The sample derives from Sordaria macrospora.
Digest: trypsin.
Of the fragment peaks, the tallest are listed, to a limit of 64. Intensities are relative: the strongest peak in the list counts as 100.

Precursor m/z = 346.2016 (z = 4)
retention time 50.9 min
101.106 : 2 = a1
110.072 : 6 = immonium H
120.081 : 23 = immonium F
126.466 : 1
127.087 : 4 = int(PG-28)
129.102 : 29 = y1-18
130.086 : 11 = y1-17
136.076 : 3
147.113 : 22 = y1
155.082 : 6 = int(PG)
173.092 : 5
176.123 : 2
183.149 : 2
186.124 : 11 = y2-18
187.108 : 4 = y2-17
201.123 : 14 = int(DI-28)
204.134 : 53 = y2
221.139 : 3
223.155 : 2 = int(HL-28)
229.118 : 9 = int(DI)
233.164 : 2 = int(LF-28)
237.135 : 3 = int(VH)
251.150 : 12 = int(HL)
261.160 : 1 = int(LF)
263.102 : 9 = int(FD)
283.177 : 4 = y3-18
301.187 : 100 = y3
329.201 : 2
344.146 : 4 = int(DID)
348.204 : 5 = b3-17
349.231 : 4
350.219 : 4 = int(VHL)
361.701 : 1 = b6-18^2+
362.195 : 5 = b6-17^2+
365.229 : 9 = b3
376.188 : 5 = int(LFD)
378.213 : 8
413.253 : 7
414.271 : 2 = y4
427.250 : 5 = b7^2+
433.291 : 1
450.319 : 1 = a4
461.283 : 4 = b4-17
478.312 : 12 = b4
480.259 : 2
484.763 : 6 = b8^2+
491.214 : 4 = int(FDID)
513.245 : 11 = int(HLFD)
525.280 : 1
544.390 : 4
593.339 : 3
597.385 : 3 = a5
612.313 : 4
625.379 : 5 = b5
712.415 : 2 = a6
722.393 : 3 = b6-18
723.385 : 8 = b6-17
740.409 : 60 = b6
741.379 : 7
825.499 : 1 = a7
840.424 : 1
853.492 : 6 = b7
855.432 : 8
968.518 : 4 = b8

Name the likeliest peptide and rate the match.
1) KVHLFDIDIPGK, 99%

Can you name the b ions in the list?
b3, b4, b5, b6, b7 and b8.